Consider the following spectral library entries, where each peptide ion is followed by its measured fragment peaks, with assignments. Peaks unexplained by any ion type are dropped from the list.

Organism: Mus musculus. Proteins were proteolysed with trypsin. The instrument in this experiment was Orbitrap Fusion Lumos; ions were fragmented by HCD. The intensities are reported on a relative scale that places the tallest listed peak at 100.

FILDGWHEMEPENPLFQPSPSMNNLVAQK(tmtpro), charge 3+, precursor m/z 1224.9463
650.416;100 "y3"
749.484;49 "y4"
451.320;47 "y1"
1259.562;34 "b10 iso1"
579.379;32 "y2"
1258.555;30 "b10"
341.146;30 "internal PEN"
233.165;22 "a2"
527.194;22 "internal HEME"
183.149;20 "internal PL-CO"
120.081;19 "imm. F"
211.144;16 "internal PL"
1129.512;13 "b9"
261.160;12 "b2"
869.433;12 "b7"
185.092;12 "internal PS"
862.568;11 "y5"
1590.866;11 "y12 iso1"
703.394;10 "y10^2"
227.103;10 "internal EP"
562.354;9 "y2-NH3"
430.177;9 "internal PSMN"
1405.781;9 "y10"
544.218;8 "internal PSMNN"
167.081;8 "internal PS-H2O"
276.135;8 "internal FQ"
486.272;8 "internal PLFQ"
1090.648;8 "y7"
358.213;8 "internal PLF"
209.092;7 "internal EP-H2O"
325.187;7 "internal NPL"
976.612;6 "y6"
1589.863;6 "y12"
157.097;6 "internal PS-CO"
657.305;6 "internal PSMNNL"
510.210;6 "internal GWHE"
316.132;6 "internal PSM"
305.215;5 "tag ion"
267.110;5 "internal HE"
561.370;5 "y2-H2O"
199.108;5 "internal EP-CO"
Probability correct: 99%

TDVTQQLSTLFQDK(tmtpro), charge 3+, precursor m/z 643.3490
566.348;100 "y2"
120.081;75 "imm. F"
451.321;68 "y1"
694.407;47 "y3"
677.380;34 "y3-NH3"
841.476;28 "y4"
338.701;21 "y3-H2O^2"
217.082;19 "b2"
673.317;19 "b6"
786.401;16 "b7"
276.135;15 "internal FQ"
284.161;14 "internal LST-H2O"
358.173;13 "internal TQQ"
305.215;12 "tag ion"
316.151;11 "b3"
230.114;9 "internal TQ"
257.125;8 "internal QQ"
101.071;8 "imm. Q"
545.257;8 "b5"
399.188;7 "b4-H2O"
417.198;7 "b4"
189.087;7 "a2"
471.258;7 "internal TQQL"
412.728;6 "y4-NH3^2"
676.397;6 "y3-H2O"
956.470;6 "b9-H2O"
527.247;5 "b5-H2O"
769.378;5 "b7-NH3"
339.196;5 "y3-NH3^2"
768.390;5 "b7-H2O"
187.144;5 "internal TL-CO"
283.678;5 "y2^2"
655.304;5 "b6-H2O"
201.123;4 "internal VT"
421.243;4 "y4^2"
215.139;4 "internal TL"
242.150;4 "internal QL"
302.172;4 "internal LST"
824.447;4 "y4-NH3"
244.093;4 "internal QD"
199.072;3 "b2-H2O"
329.183;3 "internal VTQ"
226.164;3 "y1^2"
311.172;3 "internal VTQ-H2O"
855.417;3 "b8-H2O"
Probability correct: 99%